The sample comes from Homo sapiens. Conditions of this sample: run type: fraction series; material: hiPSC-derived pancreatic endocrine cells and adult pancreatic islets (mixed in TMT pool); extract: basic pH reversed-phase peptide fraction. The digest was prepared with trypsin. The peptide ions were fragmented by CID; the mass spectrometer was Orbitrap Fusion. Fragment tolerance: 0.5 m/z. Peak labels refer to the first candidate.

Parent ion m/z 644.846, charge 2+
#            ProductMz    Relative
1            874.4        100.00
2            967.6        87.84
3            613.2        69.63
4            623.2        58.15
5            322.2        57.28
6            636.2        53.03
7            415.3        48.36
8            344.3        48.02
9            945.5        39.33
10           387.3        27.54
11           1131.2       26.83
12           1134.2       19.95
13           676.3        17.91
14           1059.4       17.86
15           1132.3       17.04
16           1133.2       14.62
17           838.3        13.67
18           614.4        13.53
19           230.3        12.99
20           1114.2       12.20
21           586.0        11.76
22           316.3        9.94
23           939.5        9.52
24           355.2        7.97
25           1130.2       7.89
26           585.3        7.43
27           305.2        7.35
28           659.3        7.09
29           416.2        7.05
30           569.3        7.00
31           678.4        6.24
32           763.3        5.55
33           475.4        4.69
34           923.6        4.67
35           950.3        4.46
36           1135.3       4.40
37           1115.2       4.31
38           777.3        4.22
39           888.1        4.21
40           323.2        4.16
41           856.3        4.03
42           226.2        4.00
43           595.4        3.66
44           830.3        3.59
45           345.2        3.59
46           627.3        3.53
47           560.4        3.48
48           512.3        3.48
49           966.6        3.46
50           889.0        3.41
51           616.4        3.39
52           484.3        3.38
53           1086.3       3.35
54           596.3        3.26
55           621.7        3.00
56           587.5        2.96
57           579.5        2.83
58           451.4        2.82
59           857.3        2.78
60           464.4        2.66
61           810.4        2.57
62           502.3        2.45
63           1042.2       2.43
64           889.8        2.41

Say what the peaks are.
305.2  y2-17
316.3  a1
322.2  y2
344.3  b1
387.3  a2
415.3  b2
416.2  b2 M+1
451.4  y3
484.3  a3
512.3  b3
595.4  b4-18
613.2  b4
636.2  p-18(2+)
659.3  y5-17
676.3  y5
777.3  y6
838.3  b6
874.4  y7
939.5  a7
945.5  y8
967.6  b7

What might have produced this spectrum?
(tmt)-NAPTPQEFR [0.99]

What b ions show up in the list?
b1, b2, b3, b4, b6 and b7.

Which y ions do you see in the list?
y2, y3, y5, y6, y7 and y8.